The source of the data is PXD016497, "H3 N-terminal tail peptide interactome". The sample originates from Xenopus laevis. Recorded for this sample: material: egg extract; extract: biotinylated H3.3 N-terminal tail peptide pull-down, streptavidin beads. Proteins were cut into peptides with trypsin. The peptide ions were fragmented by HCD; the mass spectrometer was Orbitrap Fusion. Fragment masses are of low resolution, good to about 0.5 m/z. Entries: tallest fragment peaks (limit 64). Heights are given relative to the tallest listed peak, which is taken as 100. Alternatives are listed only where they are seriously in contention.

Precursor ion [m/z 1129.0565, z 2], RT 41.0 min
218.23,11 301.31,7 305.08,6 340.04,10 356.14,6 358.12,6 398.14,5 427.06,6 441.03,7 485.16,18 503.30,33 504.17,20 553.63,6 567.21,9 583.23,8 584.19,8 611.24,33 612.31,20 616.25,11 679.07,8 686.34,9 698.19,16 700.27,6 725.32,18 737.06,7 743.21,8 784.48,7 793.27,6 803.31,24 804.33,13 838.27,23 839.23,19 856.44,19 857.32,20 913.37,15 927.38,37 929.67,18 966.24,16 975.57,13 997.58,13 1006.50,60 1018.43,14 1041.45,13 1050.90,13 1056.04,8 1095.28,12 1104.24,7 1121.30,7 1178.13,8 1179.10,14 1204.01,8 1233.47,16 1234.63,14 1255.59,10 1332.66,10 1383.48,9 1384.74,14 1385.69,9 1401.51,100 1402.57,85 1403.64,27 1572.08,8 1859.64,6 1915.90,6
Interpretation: TGSPGAGGTGIPAGNSTGNSLPTSAK
Probability correct: 90%
Chemical formula: C92H153N29O37
Monoisotopic mass: 2256.0982 Da
Bond coverage: 11 of 25
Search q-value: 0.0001
Observed mass: 2256.098 Da
Order not shown by the fragments: T1-G5, A6-T9, P12-A13, G14-S16, G18-S20, P22-T23, A25-K26
Annotation: y15 at 1401.51; y15+i at 1402.57; y23^2 or b13-H2O at 1006.50; y5 at 503.30; b11-H2O at 838.27; y9-NH3 at 857.32; b11 at 856.44; y5-H2O at 485.16; y21^2 at 929.67; b10-H2O at 725.32; y13 at 1233.47; y13+i at 1234.63; y15-NH3 at 1384.74; y23-H2O^2 at 997.58; y10 at 975.57; y6 at 616.25; y2 at 218.23; b17 at 1383.48; b9 at 686.34; b8-H2O at 567.21; y15-NH3+i at 1385.69; b10 at 743.21; y3 at 305.08